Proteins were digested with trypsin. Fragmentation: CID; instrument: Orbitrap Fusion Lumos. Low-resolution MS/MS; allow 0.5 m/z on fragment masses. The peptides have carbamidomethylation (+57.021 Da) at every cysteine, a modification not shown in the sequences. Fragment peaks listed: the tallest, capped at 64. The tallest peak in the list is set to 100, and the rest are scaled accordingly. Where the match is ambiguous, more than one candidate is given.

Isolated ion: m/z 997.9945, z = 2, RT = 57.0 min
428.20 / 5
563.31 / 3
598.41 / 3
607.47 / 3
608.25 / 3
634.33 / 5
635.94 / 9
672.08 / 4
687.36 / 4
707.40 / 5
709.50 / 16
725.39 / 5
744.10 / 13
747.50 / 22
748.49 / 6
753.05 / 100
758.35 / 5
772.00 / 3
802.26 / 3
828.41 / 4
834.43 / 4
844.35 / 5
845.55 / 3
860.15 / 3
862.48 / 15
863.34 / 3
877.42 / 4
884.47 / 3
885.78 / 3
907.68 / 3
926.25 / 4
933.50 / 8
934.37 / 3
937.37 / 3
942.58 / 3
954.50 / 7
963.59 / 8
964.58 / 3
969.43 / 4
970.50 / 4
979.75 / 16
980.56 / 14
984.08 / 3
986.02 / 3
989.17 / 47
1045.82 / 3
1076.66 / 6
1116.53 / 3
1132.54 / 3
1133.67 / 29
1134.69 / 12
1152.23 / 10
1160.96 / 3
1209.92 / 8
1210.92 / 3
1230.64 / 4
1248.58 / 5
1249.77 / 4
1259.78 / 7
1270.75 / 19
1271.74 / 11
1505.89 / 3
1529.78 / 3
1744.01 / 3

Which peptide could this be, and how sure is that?
EFVDPHHGLTDLASGMLR
Certainty: secure

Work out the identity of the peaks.
563.31 [y5]; 634.33 [y6]; 635.94 [y12^2]; 707.40 [b6-H2O]; 725.39 [b6]; 744.10 [y14-H2O^2]; 747.50 [y7]; 748.49 [y7 M+1]; 753.05 [y14^2]; 834.43 [a7]; 844.35 [b7-H2O]; 860.15 [y16^2]; 862.48 [b7 or y8]; 933.50 [y17^2]; 963.59 [y9]; 964.58 [y9 M+1]; 989.17 [parent-H2O^2]; 1076.66 [y10]; 1133.67 [y11]; 1134.69 [y11 M+1]; 1230.64 [b11-H2O]; 1248.58 [b11]; 1249.77 [b11 M+1]; 1270.75 [y12]; 1271.74 [y12 M+1]

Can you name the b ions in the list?
b6 and b11.

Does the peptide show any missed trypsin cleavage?
No site was missed.

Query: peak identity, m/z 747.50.
m/z: 747.50 | Ion: y7 | Description: the last 7 residues (LASGMLR), charge 1+

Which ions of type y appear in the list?
y5, y6, y7, y9, y10, y11, y12, y14, y16 and y17.